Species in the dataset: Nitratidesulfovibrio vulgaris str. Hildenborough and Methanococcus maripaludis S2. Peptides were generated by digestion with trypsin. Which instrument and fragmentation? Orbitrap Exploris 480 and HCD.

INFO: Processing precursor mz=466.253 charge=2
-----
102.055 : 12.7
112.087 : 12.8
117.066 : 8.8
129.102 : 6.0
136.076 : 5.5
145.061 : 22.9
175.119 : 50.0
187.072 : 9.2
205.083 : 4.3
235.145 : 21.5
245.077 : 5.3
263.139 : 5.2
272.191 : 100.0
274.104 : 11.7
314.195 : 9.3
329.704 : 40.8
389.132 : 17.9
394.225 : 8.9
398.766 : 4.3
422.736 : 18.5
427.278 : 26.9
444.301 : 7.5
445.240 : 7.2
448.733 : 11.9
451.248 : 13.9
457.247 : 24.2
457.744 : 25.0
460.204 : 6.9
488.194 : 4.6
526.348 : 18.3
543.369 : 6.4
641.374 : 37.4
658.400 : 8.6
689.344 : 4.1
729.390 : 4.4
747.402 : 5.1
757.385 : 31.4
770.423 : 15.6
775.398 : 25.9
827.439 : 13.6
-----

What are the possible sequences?
SGEDVLRR
Posterior probability: 0.99
Other contenders: n/a

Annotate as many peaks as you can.
175.119 y1 | 444.301 y3 | 543.369 y4 | 272.191 y4++ | 658.400 y5 | 329.704 y5++ | 394.225 y6++ | 422.736 y7++ | 145.061 b2 | 274.104 b3 | 389.132 b4 | 488.194 b5 | 757.385 b7 | 314.195 y2-NH3 | 427.278 y3-NH3 | 526.348 y4-NH3 | 641.374 y5-NH3 | 770.423 y6-NH3 | 827.439 y7-NH3 | 117.066 a2 | 460.204 a5 | 729.390 a7 | 457.247 parent-H2O++ | 457.744 parent-NH3++ | 187.072 internal GE | 245.077 internal ED | 102.055 immonium E | 112.087 immonium R-NH3

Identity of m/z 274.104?
mz=274.104; ion=b3; description=the first 3 residues (SGE), charge 1+

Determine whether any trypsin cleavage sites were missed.
The chain stayed uncut after R7, which makes 1.

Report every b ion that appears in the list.
b2, b3, b4, b5 and b7.

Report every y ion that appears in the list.
y1, y3, y4, y5, y6 and y7.